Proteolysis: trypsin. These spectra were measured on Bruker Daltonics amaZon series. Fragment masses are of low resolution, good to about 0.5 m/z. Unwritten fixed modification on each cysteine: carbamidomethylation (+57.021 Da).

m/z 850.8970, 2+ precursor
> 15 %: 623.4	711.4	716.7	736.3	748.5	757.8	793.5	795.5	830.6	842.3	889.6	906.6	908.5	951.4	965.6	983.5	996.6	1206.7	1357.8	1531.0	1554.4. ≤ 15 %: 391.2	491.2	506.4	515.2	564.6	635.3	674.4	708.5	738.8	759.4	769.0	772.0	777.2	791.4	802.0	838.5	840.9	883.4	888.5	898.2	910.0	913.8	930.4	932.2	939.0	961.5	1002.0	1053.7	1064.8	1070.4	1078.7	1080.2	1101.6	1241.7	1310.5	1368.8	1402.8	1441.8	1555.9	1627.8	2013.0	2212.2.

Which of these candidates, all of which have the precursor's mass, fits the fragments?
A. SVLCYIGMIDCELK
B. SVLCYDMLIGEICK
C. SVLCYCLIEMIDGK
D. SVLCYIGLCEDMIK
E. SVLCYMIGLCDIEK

Answer: D

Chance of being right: 0.99
Annotation: y3 (391.2) | y4 (506.4) | b5 (623.4) | y5 (635.3) | a6 (708.5) | b6 (736.3) | y12²⁺ (757.8) | b7 (793.5) | y6 (795.5) | p-H2O²⁺ (842.3) | b8-H2O (888.5) | b8 (906.6) | y7 (908.5) | y8 (965.6) | y9 (1078.7) | y10 (1241.7) | b12 (1441.8)